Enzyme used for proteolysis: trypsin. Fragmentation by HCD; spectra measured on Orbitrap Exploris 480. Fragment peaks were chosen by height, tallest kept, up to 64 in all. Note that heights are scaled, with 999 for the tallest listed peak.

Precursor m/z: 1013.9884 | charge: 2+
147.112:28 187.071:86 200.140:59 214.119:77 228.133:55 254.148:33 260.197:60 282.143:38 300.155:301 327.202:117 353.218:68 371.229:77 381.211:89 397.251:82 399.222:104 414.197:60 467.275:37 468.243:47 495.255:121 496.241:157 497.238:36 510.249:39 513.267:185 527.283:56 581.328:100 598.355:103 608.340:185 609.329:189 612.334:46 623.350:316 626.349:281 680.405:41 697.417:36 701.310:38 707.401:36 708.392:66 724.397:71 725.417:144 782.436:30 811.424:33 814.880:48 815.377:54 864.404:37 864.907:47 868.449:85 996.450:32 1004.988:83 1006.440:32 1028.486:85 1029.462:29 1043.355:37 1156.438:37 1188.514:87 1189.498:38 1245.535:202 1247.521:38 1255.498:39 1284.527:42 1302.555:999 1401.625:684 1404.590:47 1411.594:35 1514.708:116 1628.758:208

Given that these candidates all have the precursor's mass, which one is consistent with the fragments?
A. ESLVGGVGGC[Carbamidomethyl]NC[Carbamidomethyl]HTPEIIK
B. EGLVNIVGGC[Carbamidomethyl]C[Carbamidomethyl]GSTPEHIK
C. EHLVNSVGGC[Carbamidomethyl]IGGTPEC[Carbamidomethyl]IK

EGLVNIVGGC[Carbamidomethyl]C[Carbamidomethyl]GSTPEHIK, candidate B.

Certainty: 0.99
Fragment annotation:
m/z 147.112: y1
m/z 187.071: b2
m/z 200.140: NI-CO internal
m/z 214.119: VN internal
m/z 228.133: NI internal
m/z 260.197: y2
m/z 282.143: b3-H2O
m/z 300.155: b3
m/z 327.202: LVN internal
m/z 371.229: a4
m/z 381.211: b4-H2O
m/z 397.251: y3
m/z 399.222: b4
m/z 495.255: b5-H2O
m/z 496.241: b5-NH3
m/z 513.267: b5
m/z 598.355: a6
m/z 608.340: b6-H2O
m/z 609.329: b6-NH3
m/z 623.350: y5
m/z 626.349: b6
m/z 701.310: y13++
m/z 707.401: b7-H2O
m/z 708.392: b7-NH3
m/z 724.397: y6
m/z 725.417: b7
m/z 782.436: b8
m/z 811.424: y7
m/z 814.880: y15++
m/z 815.377: y15++ iso1
m/z 864.404: y16++
m/z 864.907: y16++ iso1
m/z 868.449: y8
m/z 1004.988: parent-H2O++
m/z 1028.486: y9
m/z 1188.514: y10
m/z 1245.535: y11
m/z 1284.527: y12-H2O
m/z 1302.555: y12
m/z 1401.625: y13
m/z 1514.708: y14
m/z 1628.758: y15